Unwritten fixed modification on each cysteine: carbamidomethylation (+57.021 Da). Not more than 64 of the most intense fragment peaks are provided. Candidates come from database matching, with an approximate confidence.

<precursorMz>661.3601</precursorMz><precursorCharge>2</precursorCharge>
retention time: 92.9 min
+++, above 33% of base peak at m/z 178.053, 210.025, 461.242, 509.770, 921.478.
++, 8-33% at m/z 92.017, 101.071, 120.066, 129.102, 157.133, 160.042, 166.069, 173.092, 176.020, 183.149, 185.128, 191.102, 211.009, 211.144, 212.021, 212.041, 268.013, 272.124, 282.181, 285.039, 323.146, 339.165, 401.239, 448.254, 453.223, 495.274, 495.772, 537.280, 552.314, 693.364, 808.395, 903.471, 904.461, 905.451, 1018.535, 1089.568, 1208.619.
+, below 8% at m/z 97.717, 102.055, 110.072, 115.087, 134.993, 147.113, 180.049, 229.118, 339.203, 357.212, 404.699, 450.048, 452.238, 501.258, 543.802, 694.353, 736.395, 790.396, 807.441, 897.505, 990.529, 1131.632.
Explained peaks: 102.055 [y1-18]; 110.072 [immonium H]; 120.066 [y1]; 173.092 [y2-18]; 191.102 [y2]; 229.118 [b2]; 272.124 [N[+0.9840]GV internal]; 282.181 [PLA internal]; 323.146 [HAN internal]; 401.239 [y4]; 452.238 [b9-18^2]; 461.242 [b9^2]; 501.258 [b10-17^2]; 509.770 [b10^2]; 736.395 [b7]; 807.441 [b8]; 903.471 [b9-18]; 904.461 [b9-17]; 921.478 [b9]; 990.529 [a10]; 1018.535 [b10]; 1208.619 [y12]
Ranking:
1) IN[+0.9840]GVTIHANPLAT (almost certain)
Modifications: deamidation on N2 | Elemental formula: C58H96N16O19 | Theoretical neutral mass: 1320.7038 Da | Mass error: +1.4 ppm | Intensity explained: 35% | Order not shown by the fragments: G3-H7

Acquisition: The sample was taken from Drosophila melanogaster. Recorded for this sample: material: whole adult flies; extract: anti-GFP immunoprecipitate. The protease used was trypsin. What were the spectra measured on? Q Exactive.